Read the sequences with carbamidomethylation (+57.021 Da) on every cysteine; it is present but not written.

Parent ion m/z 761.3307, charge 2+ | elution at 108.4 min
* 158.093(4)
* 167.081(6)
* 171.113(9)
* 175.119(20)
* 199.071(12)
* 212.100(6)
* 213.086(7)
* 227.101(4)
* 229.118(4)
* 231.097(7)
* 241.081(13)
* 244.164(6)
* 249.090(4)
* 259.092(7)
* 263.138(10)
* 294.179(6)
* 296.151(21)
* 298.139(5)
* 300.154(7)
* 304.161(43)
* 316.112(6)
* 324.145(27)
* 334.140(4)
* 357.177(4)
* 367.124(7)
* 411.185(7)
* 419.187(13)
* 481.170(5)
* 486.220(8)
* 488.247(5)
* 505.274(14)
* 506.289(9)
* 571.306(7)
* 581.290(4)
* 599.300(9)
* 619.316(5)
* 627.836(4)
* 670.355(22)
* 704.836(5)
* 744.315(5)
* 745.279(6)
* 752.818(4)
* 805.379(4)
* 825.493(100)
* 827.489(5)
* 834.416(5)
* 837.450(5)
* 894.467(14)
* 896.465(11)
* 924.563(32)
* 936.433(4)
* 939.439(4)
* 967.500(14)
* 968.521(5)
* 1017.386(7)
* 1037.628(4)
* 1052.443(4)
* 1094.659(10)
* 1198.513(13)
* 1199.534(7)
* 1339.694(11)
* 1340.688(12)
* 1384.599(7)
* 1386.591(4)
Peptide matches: {"HWFDMGENPNFK": "99%"}
Mods: none
Matched intensity: 18%
Backbone bonds with an ion: 7 of 11
Source protein: Acireductone dioxygenase (mtnD, O67785)
Neutral mass: 1520.647 Da
Order not shown by the fragments: F3-D4, G6-E7, P9-N10, F11-K12
Ions assigned: y2 = 294.179 | a2 = 296.151 | b2 = 324.145 | y4-NH3 = 488.247 | y4 = 505.274 | y5 = 619.316 | p-NH3 2+ = 752.818 | y7 = 805.379 | y8 = 936.433 | b8 = 1017.386 | y10 = 1198.513 | y11 = 1384.599

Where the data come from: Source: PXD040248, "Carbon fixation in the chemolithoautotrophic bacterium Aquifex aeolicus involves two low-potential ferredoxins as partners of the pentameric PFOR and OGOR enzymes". The origin of the sample is Aquifex aeolicus. Sample conditions: strain: VF5; material: cells; medium: SME mineral medium with thiosulfate under H2/CO2; time: late exponential phase; extract: total protein extract (5% SDS), S-Trap digestion. Proteins were subjected to digestion with trypsin. Instrument used: Q Exactive. Fragmentation used: HCD.